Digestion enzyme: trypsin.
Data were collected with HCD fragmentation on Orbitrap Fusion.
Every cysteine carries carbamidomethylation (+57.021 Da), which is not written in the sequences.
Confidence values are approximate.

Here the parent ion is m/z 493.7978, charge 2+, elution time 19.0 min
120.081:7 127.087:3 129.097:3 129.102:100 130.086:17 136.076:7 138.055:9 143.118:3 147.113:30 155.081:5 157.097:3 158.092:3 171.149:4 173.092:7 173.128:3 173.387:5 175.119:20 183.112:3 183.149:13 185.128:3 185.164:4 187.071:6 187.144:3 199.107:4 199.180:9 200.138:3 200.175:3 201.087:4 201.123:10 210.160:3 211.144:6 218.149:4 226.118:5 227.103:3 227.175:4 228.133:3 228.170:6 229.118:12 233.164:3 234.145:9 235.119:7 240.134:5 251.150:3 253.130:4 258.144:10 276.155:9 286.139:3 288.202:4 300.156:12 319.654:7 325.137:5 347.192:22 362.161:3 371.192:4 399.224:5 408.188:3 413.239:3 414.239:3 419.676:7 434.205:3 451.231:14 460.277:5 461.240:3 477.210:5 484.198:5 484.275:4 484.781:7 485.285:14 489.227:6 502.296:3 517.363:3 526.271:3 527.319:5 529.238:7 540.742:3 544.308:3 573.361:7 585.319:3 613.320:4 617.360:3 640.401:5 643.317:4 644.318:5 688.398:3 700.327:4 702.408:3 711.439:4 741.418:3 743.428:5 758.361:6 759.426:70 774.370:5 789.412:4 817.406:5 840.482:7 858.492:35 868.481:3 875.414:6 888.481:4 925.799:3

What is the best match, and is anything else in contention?
KVGELIAEK
Match probability: 99%
Also possible: none in contention

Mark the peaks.
ion	m/z
y1-H2O	129.102
y7	759.426
y8	858.492
y1	147.113
y3	347.192
y1-NH3	130.086
precursor-NH3²⁺	485.285
GEL internal	300.156
y2-H2O	258.144
y2	276.155
y5	573.361
b8	840.482
b2-NH3	211.144
b2	228.170
b6	640.401
VGEL internal	399.224
b5	527.319
y4	460.277
b7	711.439
b4-NH3²⁺	199.107
b2-H2O	210.160
y6	702.408
b4	414.239
GELI internal	413.239
VGE internal	286.139
a2	200.175
y7-H2O	741.418

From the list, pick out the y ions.
y1, y2, y3, y4, y5, y6, y7 and y8.

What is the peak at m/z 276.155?
m/z 276.155 = y2; the last 2 residues (EK), charge 1+.

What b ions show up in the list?
b2, b4, b5, b6, b7 and b8.

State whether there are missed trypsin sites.
1 missed: after K1.